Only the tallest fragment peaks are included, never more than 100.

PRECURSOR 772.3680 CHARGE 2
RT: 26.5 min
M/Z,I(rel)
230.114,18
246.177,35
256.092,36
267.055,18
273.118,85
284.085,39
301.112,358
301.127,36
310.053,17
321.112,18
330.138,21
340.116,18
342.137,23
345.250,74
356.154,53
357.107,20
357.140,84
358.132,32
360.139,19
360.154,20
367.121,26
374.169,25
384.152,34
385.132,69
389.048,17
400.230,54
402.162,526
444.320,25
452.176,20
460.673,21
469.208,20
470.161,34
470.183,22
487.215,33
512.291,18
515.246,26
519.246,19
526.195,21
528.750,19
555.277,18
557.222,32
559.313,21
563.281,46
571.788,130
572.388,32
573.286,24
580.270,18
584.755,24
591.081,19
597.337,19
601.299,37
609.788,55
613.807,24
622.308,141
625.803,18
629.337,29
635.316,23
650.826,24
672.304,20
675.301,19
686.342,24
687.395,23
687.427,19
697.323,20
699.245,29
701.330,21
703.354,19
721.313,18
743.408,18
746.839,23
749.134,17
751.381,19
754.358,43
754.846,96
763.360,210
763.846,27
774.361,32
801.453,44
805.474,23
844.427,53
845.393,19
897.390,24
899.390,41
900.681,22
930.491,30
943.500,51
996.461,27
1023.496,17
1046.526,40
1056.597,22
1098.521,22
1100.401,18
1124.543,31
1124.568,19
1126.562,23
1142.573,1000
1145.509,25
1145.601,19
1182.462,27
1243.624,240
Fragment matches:
  230.114 QT internal
  246.177 y2
  273.118 a2
  284.085 b2-NH3
  301.112 b2
  345.250 y3
  374.169 a3
  384.152 b3-H2O
  385.132 b3-NH3
  402.162 b3
  444.320 y4
  563.281 y10-NH3(2+)
  571.788 y10(2+)
  613.807 y11-NH3(2+)
  622.308 y11(2+)
  686.342 y12(2+)
  687.395 y6
  763.360 precursor-H2O(2+)
  763.846 precursor-NH3(2+)
  801.453 y7
  930.491 y8
  1100.401 b9
  1124.568 y10-H2O
  1142.573 y10
  1182.462 b10-NH3
  1243.624 y11
Proposed sequence: (cam)-DQTPDENDQVVVK 0.80; alternatively D(cam)QTPDENDQVVVK 0.05
The doubt is over which residue is modified.
Protein: Insulin-like growth factor 2 mRNA-binding protein 3 (IGF2BP3, O00425); Location: 526-538; Protein's organism: Homo sapiens; Precursor neutral mass: 1542.721 Da

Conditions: The sample under study is from Homo sapiens. Experimental condition: strain: FreeStyle 293-F; material: cells; treatment: biotinylated GCGR agonist; dose: 1 µM; time: 10 min. The protease here was trypsin.